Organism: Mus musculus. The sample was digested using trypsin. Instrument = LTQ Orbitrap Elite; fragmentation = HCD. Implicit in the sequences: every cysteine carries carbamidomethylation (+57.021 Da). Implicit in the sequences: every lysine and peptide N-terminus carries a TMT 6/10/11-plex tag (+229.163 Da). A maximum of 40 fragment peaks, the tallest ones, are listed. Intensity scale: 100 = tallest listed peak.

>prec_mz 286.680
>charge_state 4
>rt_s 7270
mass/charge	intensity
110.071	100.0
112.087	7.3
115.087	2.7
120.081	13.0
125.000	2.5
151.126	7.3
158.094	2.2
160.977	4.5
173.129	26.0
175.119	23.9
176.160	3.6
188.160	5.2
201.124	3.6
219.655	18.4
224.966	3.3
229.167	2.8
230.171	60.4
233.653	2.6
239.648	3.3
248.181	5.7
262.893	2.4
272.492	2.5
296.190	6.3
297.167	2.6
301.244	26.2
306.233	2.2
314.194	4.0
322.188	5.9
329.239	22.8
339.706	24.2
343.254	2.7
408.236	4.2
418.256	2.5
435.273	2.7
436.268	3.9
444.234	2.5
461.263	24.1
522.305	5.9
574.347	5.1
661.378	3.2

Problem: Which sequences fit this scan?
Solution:
1) VHSLFRR - 0.99

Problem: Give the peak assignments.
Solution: 175.119 y1, 239.648 y3++, 296.190 y4++, 339.706 y5++, 408.236 y6++, 272.492 y6+++, 329.239 b1, 233.653 b2++, 158.094 y1-NH3, 314.194 y2-NH3, 461.263 y3-NH3, 574.347 y4-NH3, 661.378 y5-NH3, 301.244 a1, 173.129 internal SL-CO, 201.124 internal SL, 110.071 imm H, 112.087 imm R-NH3, 120.081 imm F, 230.171 cleaved tag

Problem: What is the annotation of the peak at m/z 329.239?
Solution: What appears at m/z 329.239 is b1, namely the first residue (V), charge 1+.

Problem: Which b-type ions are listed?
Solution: b1 and b2.

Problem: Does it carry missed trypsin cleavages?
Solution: Missed sites: 1, after R6.